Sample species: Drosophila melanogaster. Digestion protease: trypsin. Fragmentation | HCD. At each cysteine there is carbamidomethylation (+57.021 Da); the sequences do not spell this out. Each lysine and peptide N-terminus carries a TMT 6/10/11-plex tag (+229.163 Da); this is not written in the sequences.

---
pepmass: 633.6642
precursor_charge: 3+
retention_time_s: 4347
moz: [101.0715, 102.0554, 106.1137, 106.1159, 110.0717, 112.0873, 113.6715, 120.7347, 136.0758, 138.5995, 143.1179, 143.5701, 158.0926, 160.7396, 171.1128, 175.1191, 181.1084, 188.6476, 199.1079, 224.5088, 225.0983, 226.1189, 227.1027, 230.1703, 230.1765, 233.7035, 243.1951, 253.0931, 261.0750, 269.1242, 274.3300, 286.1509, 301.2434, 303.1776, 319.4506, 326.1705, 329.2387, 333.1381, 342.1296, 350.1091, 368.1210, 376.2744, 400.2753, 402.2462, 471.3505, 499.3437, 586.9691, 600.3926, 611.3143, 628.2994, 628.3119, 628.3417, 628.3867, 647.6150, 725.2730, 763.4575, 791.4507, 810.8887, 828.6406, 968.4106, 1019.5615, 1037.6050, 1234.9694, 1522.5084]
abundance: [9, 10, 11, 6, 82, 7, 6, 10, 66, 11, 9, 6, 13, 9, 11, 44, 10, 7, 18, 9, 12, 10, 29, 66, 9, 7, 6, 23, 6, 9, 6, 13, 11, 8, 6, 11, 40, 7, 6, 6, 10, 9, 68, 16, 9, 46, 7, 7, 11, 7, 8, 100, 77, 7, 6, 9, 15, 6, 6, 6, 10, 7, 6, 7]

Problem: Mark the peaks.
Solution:
* 175.1191 = y1 +R
* 303.1776 = y2 +Q
* 402.2462 = y3 +V
* 628.3417 = y5 +PE
* 329.2387 = b1 +V
* 400.2753 = b2 +A
* 499.3437 = b3 +V
* 628.3867 = b4 +E
* 791.4507 = b5 +Y
* 1019.5615 = b7 +LD
* 158.0926 = y1-NH3
* 286.1509 = y2-NH3
* 611.3143 = y5-NH3
* 301.2434 = a1
* 471.3505 = a3
* 600.3926 = a4
* 763.4575 = a5
* 143.1179 = internal AV-CO
* 171.1128 = internal AV
* 199.1079 = internal PE-CO
* 225.0983 = internal DH-CO
* 227.1027 = internal PE
* 253.0931 = internal DH
* 326.1705 = internal PEV
* 342.1296 = internal DPE
* 368.1210 = internal DHD
* 101.0715 = Q immonium
* 102.0554 = E immonium
* 110.0717 = H immonium
* 112.0873 = R-NH3 immonium
* 136.0758 = Y immonium
* 230.1703 = cleaved tag

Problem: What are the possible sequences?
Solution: VAVEYLDHDPEVQR, probability 0.99